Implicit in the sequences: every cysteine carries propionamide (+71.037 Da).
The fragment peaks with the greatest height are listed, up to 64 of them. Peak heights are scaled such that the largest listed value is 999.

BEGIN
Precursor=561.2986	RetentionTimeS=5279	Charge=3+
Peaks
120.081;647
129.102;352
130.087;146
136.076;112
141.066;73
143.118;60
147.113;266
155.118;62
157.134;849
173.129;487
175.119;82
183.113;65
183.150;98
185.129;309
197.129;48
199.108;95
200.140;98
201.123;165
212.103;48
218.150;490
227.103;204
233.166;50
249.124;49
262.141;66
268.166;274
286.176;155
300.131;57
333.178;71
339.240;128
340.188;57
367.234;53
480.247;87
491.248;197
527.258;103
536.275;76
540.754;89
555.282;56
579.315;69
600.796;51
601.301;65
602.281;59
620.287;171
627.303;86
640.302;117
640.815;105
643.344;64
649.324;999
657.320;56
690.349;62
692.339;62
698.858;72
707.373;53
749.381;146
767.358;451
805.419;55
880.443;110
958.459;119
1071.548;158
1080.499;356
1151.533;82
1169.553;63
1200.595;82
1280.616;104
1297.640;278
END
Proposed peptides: not identified
Precursor neutral mass: 1680.874 Da

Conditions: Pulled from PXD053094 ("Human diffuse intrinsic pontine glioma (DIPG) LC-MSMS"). The sample was obtained from Homo sapiens. Protease used: trypsin. Spectra were acquired by HCD fragmentation; the instrument was Q Exactive HF.